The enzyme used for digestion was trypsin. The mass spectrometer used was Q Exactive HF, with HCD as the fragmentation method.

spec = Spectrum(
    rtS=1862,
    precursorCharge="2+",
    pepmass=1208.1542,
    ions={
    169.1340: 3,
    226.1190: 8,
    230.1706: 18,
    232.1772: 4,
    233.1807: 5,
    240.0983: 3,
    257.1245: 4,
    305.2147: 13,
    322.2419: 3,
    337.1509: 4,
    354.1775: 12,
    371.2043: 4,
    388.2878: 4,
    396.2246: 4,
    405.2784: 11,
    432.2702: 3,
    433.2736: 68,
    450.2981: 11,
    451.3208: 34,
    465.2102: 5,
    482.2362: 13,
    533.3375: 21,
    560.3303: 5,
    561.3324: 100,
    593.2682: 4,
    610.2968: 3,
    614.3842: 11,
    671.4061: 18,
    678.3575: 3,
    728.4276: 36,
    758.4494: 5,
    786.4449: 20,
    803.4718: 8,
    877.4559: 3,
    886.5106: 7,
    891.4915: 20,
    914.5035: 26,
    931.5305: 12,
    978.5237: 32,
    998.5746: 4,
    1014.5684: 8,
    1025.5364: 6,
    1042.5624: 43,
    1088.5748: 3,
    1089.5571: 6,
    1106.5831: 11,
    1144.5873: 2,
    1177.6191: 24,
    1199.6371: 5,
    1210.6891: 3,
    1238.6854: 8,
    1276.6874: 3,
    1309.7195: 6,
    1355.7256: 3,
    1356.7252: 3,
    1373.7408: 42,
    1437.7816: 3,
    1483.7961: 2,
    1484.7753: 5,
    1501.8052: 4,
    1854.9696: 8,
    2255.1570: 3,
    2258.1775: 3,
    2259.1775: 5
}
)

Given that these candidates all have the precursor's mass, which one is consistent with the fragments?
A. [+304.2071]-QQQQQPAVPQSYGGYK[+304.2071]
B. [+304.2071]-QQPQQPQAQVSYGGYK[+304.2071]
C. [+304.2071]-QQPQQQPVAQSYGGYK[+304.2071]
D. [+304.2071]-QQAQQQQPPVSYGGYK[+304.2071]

C. b and y ions matched: 14 for A, 14 for B, 20 for C and 11 for D.

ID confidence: almost certain, 99%
Peaks accounted for: 561.3324 -> b2, 433.2736 -> b1, 1042.5624 -> b6, 1373.7408 -> y10, 728.4276 -> y4, 451.3208 -> y1, 978.5237 -> y6, 914.5035 -> b5, 1177.6191 -> y8, 533.3375 -> a2, 891.4915 -> y5, 786.4449 -> b4, 671.4061 -> y3, 305.2147 -> cleaved tag, 482.2362 -> int(QPQQ), 354.1775 -> int(QPQ), 1106.5831 -> y7, 405.2784 -> a1, 614.3842 -> y2, 1238.6854 -> b8, 1014.5684 -> a6, 1854.9696 -> y14, 226.1190 -> int(QP), 886.5106 -> a5, 1025.5364 -> b6-NH3, 1089.5571 -> y7-NH3, 1309.7195 -> b9, 1199.6371 -> precursor-NH3++, 758.4494 -> a4, 1484.7753 -> y11-NH3, 257.1245 -> int(QQ), 396.2246 -> int(QPVA), 1501.8052 -> y11, 1437.7816 -> b10, 678.3575 -> int(PQQQPV), 1088.5748 -> y7-H2O, 1210.6891 -> a8, 1356.7252 -> y10-NH3, 1276.6874 -> y9, 1355.7256 -> y10-H2O, 1483.7961 -> y11-H2O